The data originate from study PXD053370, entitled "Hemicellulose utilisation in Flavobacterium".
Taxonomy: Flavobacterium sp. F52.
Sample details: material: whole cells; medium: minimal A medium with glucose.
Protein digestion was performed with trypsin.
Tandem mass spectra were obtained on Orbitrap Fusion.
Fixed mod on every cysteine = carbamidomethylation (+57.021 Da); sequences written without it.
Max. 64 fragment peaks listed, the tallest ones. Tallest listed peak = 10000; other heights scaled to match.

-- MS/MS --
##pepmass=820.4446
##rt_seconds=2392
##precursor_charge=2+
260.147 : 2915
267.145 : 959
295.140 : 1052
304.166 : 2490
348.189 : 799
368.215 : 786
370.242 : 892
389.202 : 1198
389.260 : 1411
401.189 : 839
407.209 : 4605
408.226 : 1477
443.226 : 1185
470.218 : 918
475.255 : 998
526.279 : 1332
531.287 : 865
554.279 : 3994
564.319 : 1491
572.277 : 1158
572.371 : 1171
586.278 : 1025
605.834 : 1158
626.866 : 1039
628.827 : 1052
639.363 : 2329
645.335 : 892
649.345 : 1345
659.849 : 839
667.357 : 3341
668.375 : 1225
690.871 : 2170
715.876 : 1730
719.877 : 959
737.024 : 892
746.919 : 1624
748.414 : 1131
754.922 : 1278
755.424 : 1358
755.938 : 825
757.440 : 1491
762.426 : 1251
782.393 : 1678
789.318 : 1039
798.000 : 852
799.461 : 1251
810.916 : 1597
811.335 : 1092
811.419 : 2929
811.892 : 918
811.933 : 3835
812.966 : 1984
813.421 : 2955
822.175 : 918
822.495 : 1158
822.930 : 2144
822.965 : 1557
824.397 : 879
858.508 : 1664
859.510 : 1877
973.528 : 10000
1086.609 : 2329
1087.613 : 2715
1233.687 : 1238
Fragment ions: 572.371 (y5); 858.508 (y8 +TAN); 973.528 (y9 +D); 1086.609 (y10 +I); 1233.687 (y11 +F); 690.871 (y12++ +F); 754.922 (y13++ +K); 260.147 (b2 +MK); 407.209 (b3 +F); 554.279 (b4 +F); 667.357 (b5 +I); 782.393 (b6 +D); 370.242 (y3-H2O); 389.202 (b3-H2O); 649.345 (b5-H2O); 526.279 (a4); 639.363 (a5); 811.933 (p-NH3++); 408.226 (int(FFI)); 755.424 (y13++ 13C); 1087.613 (y10 13C)
Possible identities: {"MKFFIDTANLAQIK": "high"}
PTMs: none | Chemical formula: C76H122N18O20S | Calculated mass: 1638.8803 Da | Explained intensity: 49% | Backbone bonds with an ion: 7 of 13 | Measured neutral mass: 1638.875 Da | Stretches of unproven order: T7-N9, L10-K14